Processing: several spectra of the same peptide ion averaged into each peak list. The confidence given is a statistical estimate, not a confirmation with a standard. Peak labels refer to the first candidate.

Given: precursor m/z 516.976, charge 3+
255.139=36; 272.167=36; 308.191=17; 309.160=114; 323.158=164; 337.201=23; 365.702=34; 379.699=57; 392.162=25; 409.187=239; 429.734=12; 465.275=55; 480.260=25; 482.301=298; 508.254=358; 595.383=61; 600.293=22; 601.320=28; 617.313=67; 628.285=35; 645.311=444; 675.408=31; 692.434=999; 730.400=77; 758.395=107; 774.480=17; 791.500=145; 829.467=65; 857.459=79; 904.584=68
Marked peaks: y6 at 692.434; b5 at 645.311; b4 at 508.254; y4 at 482.301; b3 at 409.187; b5++ at 323.158; y7 at 791.500; b6 at 758.395; b7 at 857.459; a6 at 730.400; y8 at 904.584; a5 at 617.313; a7 at 829.467; y5 at 595.383; b6++ at 379.699; y4-NH3 at 465.275; y2-NH3 at 255.139; y2 at 272.167; b5-NH3 at 628.285; y6-NH3 at 675.408; a4 at 480.260; b3-NH3 at 392.162; y7-NH3 at 774.480; int(PLP) at 308.191
Potential peptides:
* RHDVHLVPLPLPR: 99%
Formula: C71H117N23O16; Intensity explained: 94%; Bond coverage: 8 of 12; Stretches of unproven order: R1-D3, P10-L11, P12-R13

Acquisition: The sample was sourced from Zea mays. Fragmented using CID.